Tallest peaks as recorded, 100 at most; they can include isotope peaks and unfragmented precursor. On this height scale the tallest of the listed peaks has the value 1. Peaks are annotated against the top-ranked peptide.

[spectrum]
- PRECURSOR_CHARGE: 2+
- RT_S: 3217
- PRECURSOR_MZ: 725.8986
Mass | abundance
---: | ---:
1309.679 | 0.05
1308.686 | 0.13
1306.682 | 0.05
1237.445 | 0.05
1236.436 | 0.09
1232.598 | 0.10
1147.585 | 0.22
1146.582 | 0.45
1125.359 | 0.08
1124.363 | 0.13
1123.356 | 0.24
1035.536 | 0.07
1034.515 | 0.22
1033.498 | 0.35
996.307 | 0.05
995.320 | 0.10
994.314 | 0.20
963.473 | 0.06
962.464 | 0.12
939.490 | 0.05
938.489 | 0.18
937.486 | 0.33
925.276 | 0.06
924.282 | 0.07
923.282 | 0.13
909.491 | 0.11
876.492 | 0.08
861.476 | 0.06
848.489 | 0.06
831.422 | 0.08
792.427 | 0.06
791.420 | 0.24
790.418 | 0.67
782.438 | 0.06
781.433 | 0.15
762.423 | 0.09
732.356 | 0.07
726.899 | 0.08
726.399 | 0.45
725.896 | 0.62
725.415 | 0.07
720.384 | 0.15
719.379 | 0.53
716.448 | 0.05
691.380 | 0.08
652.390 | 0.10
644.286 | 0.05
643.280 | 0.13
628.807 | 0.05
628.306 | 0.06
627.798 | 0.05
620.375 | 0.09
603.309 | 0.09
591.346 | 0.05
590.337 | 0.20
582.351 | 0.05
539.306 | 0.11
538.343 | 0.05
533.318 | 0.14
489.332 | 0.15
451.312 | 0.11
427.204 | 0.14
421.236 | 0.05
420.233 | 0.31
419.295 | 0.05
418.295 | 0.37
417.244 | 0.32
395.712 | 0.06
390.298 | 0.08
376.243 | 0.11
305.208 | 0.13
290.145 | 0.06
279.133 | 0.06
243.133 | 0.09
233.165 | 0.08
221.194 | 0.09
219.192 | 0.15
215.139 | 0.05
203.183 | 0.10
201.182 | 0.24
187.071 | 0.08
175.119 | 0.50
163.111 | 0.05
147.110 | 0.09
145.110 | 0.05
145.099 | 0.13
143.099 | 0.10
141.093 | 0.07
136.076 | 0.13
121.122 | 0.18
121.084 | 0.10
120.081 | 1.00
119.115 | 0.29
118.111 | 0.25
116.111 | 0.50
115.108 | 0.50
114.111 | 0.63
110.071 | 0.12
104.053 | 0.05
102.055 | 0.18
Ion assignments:
mz,ion
175.119,y1+
417.244,y3+
603.309,y5+
732.356,y6+
831.422,y7+
962.464,y8+
1033.498,y9+
418.295,b1+
489.332,b2+
620.375,b3+
848.489,b5+
390.298,a1+
725.896,prec++
102.055,Imm-E
104.053,Imm-M
114.111,tag reporter
115.108,tag reporter
116.111,tag reporter
118.111,tag reporter
119.115,tag reporter
121.122,tag reporter
419.295,b1+ 13C
726.399,prec++ 13C
726.899,prec++ 13C2
963.473,y8+ 13C
Rank 1: [iTRAQ8plex]-LAMVEADLER - 99%
Elemental formula: C55[13C]7H107N16[15N]O20S; Mass error: +1.5 ppm; Share of listed intensity explained: 37%; Cleavages seen: 7 of 9; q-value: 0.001

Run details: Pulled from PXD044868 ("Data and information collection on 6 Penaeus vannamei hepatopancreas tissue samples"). The sample under study is from Penaeus vannamei. The sample: material: hepatopancreas; treatment: white spot syndrome virus infection; time: 12 h post infection. The protease used was trypsin. The measurements were made on Q Exactive HF.